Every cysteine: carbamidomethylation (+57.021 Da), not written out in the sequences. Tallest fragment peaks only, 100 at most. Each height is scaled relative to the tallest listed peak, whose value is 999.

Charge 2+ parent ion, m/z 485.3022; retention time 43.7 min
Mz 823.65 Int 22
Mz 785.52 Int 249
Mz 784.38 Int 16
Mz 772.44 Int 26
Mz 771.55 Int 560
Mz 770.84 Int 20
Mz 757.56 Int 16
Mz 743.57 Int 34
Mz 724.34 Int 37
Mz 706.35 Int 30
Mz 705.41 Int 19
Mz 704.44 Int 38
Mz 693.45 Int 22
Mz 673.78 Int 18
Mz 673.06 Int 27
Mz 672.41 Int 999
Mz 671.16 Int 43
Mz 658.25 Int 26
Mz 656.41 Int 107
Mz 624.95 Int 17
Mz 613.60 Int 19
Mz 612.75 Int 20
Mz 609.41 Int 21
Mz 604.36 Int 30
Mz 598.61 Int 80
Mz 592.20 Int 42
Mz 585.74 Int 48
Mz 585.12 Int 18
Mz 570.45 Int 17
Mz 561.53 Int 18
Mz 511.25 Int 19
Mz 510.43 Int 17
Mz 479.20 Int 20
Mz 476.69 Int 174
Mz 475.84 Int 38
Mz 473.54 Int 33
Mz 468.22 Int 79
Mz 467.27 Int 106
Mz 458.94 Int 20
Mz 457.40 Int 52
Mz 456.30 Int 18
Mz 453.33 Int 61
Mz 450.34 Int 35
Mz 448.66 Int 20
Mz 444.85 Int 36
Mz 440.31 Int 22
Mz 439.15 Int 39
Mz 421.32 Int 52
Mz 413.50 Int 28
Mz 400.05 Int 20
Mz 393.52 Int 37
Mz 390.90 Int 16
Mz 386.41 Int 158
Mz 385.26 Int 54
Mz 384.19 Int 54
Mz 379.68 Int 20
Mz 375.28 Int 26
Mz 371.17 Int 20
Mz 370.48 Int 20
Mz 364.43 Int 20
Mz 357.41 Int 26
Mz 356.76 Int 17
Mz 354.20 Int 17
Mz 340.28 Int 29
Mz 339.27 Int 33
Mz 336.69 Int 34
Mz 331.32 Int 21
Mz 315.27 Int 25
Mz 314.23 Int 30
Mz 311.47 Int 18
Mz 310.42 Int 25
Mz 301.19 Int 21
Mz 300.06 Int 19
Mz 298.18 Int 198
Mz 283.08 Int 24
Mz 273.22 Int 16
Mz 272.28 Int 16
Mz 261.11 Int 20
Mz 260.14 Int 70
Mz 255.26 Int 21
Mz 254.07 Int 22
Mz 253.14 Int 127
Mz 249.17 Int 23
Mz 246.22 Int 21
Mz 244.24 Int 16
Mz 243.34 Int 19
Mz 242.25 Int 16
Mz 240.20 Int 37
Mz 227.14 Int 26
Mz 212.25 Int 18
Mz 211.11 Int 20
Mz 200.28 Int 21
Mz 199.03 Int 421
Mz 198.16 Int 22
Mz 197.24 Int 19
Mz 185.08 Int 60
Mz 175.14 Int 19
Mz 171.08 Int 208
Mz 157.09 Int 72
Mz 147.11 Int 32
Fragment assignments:
147.11: y1 +K
260.14: y2 +L
672.41: y6
785.52: y7 +L
185.08: b2 +LA
298.18: b3 +L
385.26: b4 +S
339.27: y3-H2O
453.33: y4-NH3
157.09: a2
Putative IDs:
- LALSDIPLK	medium
Precursor neutral mass: 968.590 Da

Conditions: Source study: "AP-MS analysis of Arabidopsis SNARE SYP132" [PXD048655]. In terms of species, the sample is from Arabidopsis thaliana. Sample conditions: material: plasma membrane fraction, GFP-trap co-immunoprecipitate. Proteins were subjected to digestion with trypsin. How were the spectra acquired? On LTQ Orbitrap Elite, using CID. Fragment m/z values are accurate only to about 0.5.